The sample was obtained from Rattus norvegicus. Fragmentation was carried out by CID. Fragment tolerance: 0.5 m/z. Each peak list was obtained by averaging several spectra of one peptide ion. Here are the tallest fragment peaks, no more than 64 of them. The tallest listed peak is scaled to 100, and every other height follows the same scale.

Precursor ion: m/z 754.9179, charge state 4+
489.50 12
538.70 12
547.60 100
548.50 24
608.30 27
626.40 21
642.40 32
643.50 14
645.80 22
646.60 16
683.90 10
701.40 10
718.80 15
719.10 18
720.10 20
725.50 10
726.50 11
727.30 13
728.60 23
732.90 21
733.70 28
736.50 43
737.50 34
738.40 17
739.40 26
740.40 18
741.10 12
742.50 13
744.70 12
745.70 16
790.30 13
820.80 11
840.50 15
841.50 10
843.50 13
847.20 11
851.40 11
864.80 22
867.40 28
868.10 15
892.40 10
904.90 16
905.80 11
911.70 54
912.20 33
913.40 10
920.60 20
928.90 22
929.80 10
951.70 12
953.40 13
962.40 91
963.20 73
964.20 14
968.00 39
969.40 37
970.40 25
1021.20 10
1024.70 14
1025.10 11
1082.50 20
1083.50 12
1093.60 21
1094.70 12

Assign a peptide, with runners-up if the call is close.
LKRPLKLEDPVC[Carbamidomethyl]ENEILETLHAIASK
Estimated confidence: 99%

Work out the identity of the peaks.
[(547.60, "b9 2+"), (608.30, "b5 or y6-H2O"), (626.40, "y6"), (720.10, "y13 2+"), (725.50, "b12 2+"), (736.50, "b6"), (739.40, "y7"), (840.50, "y8"), (841.50, "y8 isotope"), (847.20, "b14 2+"), (911.70, "b15 2+"), (962.40, "y17 2+"), (968.00, "b16 2+"), (969.40, "y9"), (970.40, "y9 isotope"), (1024.70, "b17 2+"), (1082.50, "y10"), (1083.50, "y10 isotope"), (1093.60, "b9"), (1094.70, "b9 isotope")]

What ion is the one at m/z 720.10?
The peak at m/z 720.10 belongs to y13 2+, i.e. the last 13 residues (NEILETLHAIASK), charge 2+.

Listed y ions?
y6, y7, y8, y9, y10, y13 and y17.

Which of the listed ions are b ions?
b6, b9, b12, b14, b15, b16 and b17.

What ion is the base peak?
That's b9 2+ at m/z 547.60, in other words the first 9 residues (LKRPLKLED), charge 2+.